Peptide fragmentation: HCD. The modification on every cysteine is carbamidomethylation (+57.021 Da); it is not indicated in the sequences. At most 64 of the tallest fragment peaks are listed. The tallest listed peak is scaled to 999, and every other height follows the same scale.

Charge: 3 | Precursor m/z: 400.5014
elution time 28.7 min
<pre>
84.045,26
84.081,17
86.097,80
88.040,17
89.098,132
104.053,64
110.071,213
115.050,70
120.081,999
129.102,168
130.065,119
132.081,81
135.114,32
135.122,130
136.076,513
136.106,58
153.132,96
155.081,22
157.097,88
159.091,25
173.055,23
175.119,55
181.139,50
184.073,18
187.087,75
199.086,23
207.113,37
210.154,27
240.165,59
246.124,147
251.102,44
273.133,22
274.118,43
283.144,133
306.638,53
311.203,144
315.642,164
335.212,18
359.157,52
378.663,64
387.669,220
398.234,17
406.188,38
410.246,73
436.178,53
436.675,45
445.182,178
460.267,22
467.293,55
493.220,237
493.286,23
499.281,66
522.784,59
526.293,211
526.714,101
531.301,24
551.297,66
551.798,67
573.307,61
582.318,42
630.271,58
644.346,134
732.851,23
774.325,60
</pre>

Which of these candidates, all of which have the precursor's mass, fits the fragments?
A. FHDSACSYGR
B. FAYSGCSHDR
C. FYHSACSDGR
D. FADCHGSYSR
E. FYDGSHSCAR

Answer: E
Matched b and y ion counts: 2 for A, 2 for B, 3 for C, 2 for D and 10 for E.

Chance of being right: 99%
Annotation: 88.040 [imm. D] | 110.071 [imm. H] | 120.081 [imm. F] | 136.076 [imm. Y] | 173.055 [int DG] | 175.119 [y1] | 283.144 [a2] | 306.638 [y5-18^2] | 315.642 [y5^2] | 359.157 [y6^2] | 378.663 [y7-18^2] | 387.669 [y7^2] | 406.188 [y3] | 436.178 [y8-18^2] | 445.182 [y8^2] | 493.220 [y4] | 526.714 [y9^2] | 630.271 [y5] | 774.325 [y7]